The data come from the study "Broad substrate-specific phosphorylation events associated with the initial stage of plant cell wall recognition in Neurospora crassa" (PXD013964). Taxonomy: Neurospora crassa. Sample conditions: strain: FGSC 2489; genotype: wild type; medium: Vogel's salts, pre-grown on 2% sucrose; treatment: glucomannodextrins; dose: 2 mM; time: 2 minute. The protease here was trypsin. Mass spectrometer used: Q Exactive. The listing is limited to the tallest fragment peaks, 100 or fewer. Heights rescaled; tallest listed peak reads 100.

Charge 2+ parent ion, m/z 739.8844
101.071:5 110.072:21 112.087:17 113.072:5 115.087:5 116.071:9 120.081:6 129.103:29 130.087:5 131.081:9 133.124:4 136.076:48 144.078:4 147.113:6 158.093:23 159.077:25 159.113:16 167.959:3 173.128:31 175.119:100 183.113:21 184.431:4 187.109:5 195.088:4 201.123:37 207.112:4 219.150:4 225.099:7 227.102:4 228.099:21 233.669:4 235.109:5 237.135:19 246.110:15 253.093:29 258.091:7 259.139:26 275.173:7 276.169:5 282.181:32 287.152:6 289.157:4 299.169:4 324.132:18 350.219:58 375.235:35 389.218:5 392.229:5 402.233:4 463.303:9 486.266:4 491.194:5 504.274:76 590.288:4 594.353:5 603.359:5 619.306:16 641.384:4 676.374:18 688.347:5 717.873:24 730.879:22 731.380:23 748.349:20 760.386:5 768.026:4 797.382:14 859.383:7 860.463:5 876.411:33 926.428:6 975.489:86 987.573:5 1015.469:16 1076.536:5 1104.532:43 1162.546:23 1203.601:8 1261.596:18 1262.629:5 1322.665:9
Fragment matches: 175.119 is y1 +R; 276.169 is y2 +T; 375.235 is y3 +V; 504.274 is y4 +E; 619.306 is y5 +D; 748.349 is y6 +E; 876.411 is y7 +Q; 590.288 is y9 2+ +FR; 201.123 is b2 +VT; 603.359 is b5 +VFR; 860.463 is b7 +QE; 975.489 is b8 +D; 1104.532 is b9 +E; 1203.601 is b10 +V; 158.093 is y1-NH3; 259.139 is y2-NH3; 486.266 is y4-H2O; 859.383 is y7-NH3; 1015.469 is y8-NH3; 1162.546 is y9-NH3; 183.113 is b2-H2O; 282.181 is b3-H2O; 173.128 is a2; 1076.536 is a9; 730.879 is precursor-H2O 2+; 731.380 is precursor-NH3 2+; 101.071 is Imm-Q; 112.087 is Imm-R-NH3; 120.081 is Imm-F
Top candidate: VTVFRQEDEVTR (99%)
Theoretical neutral mass: 1477.7525 Da
Mass error: +1.2 ppm
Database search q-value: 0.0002
Source protein: T-complex protein 1 subunit theta (NCU07567, Q7S1Y6)
Taxon: Neurospora crassa